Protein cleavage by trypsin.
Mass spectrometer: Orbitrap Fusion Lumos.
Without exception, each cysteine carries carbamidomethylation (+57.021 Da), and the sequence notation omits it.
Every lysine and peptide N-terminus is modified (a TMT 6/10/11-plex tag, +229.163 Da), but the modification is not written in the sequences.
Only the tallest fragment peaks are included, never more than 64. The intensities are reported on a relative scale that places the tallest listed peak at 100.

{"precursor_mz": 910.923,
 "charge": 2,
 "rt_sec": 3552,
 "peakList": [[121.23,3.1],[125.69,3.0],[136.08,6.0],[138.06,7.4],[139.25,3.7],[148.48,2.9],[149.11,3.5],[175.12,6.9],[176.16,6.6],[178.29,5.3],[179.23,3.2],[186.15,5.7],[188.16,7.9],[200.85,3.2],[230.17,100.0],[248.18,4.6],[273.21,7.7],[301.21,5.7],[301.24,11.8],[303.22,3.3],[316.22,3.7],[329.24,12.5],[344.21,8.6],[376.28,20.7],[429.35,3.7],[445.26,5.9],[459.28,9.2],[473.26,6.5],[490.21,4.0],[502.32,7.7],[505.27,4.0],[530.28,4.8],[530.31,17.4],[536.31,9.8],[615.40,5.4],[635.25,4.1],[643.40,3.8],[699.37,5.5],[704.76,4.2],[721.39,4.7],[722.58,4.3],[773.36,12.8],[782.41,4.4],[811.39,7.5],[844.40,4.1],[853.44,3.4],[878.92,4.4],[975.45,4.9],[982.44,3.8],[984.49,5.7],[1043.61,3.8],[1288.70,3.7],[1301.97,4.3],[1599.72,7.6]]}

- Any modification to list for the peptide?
  Yes, the peptide carries oxidation on M8.

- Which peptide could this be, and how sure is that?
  {"NEGQDAMM(ox)YCK": "strong", "NEGQDAM(ox)MYCK": "very weak"}
Positional isomers that this scan does not fully resolve.

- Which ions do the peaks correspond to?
  imm(Y)	136.08
whole tag	230.17
a1	316.22
b1	344.21
y1	376.28
a2	445.26
b2	473.26
b3	530.28
y2	536.31
y3	699.37
b5	773.36
y4-CH4SO	782.41
b6	844.40
b7	975.45
y6-CH4SO	984.49

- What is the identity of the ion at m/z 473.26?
  That peak, m/z 473.26, is b2: the first 2 residues (NE), charge 1+.